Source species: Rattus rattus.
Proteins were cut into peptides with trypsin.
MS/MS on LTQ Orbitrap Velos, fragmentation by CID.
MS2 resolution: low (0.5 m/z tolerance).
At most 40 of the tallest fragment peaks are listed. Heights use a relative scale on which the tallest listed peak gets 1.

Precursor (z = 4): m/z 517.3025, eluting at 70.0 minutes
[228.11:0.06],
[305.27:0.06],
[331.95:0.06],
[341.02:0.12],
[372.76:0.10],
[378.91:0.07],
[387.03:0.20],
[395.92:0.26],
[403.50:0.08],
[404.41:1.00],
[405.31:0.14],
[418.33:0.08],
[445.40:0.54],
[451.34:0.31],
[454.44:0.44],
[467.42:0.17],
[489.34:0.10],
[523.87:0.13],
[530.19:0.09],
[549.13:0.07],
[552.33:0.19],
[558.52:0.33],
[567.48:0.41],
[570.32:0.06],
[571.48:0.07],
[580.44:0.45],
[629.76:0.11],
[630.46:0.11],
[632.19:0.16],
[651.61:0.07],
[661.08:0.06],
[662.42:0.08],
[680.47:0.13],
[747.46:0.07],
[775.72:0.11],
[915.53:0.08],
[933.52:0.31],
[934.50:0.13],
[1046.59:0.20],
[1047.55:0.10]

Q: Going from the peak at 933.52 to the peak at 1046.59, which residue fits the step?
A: Here the gap is 113.07, a match for leucine or isoleucine (L/I) with its residue mass of 113.08.

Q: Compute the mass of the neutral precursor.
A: Applying (m/z − 1.00728) × 4 yields 2065.181 Da.

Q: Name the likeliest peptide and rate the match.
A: [iTRAQ8plex]-VLDDGELLVQQTK[iTRAQ8plex] - 99%

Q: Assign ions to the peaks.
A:
341.02	y3 2+
404.41	b1
405.31	b1 M+1
451.34	y1
454.44	y5 2+
467.42	b6 2+
489.34	a2
523.87	b7 2+
552.33	y2
558.52	y7-H2O 2+
567.48	y7 2+
571.48	b8-H2O 2+
580.44	b8 2+
629.76	b9 2+
632.19	y8 2+
651.61	y9-H2O 2+
662.42	y3-H2O
680.47	y3
747.46	b4
775.72	y11 2+
915.53	b6-H2O
933.52	b6
934.50	b6 M+1
1046.59	b7
1047.55	b7 M+1

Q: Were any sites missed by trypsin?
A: No, none.

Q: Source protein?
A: Vesicle-fusing ATPase (Nsf, Q9QUL6, Rattus norvegicus), residues 517 to 529.